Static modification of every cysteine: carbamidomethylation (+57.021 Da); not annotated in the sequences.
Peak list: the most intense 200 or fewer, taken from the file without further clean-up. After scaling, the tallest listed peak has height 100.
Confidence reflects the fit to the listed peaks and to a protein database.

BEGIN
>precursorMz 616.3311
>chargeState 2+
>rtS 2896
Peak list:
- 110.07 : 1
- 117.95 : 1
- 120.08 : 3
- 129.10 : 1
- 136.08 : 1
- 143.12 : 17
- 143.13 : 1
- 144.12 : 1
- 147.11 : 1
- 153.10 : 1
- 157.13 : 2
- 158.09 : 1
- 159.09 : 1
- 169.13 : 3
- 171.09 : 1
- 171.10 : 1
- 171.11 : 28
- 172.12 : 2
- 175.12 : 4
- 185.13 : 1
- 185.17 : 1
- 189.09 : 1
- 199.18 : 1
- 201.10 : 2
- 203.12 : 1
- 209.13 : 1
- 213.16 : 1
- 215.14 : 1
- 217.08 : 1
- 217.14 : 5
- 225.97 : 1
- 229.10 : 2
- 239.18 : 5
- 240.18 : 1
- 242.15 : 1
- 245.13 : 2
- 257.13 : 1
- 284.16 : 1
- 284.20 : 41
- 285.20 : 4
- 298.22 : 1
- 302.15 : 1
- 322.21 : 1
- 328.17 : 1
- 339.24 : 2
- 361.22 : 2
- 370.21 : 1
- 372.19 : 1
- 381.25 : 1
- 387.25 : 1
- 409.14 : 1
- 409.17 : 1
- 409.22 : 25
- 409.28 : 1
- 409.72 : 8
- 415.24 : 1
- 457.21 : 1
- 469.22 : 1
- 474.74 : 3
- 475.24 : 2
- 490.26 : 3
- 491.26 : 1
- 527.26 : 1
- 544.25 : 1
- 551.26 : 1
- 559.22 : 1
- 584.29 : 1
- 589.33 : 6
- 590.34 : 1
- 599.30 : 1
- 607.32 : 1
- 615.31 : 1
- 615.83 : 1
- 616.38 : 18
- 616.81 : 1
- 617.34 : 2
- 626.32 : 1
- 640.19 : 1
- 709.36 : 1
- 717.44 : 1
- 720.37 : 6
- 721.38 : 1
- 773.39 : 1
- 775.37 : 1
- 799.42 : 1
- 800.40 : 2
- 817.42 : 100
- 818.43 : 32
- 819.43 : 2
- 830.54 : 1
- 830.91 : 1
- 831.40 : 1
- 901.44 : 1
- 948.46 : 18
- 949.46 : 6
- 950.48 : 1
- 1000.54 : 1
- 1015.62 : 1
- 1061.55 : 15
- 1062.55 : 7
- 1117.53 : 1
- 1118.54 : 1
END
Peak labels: 817.42 = y7, 284.20 = b3, 818.43 = y7 M+1, 171.11 = b2, 409.22 = y7²⁺, 948.46 = y8, 143.12 = a2, 1061.55 = y9, 409.72 = y7²⁺ M+1, 1062.55 = y9 M+1, 589.33 = y5, 949.46 = y8 M+1, 720.37 = y6, 217.14 = LM-CO internal, 285.20 = b3 M+1, 175.12 = y1, 474.74 = y8²⁺, 490.26 = y4, 229.10 = MP internal, 201.10 = MP-CO internal, 361.22 = y3, 800.40 = y7-NH3, 819.43 = y7 M+2, 245.13 = LM internal, 172.12 = b2 M+1, 475.24 = y8²⁺ M+1, 415.24 = b4, 213.16 = VL internal, 328.17 = PMV internal, 189.09 = ES-CO internal, 185.17 = VL-CO internal, 217.08 = ES internal, 590.34 = y5 M+1, 387.25 = a4, 721.38 = y6 M+1, 144.12 = a2 M+1, 158.09 = y1-NH3, 491.26 = y4 M+1, 457.21 = PMVE internal, 153.10 = b2-H2O
Putative peptide: AVLMPMVESVR, probability 99%
Elemental formula: C53H94N14O15S2; Calculated monoisotopic mass: 1230.6465 Da; Precursor mass error: +1.0 ppm; Explained intensity: 82%; Backbone bonds with an ion: 8 of 10; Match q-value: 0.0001

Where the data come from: The biological source of the sample is Scophthalmus maximus. Experimental condition: material: liver lipid droplets; time: 48 hours post-injection; treatment: PBS injection (control). Cleaved with trypsin. Instrument: Q Exactive HF (fragmentation by HCD).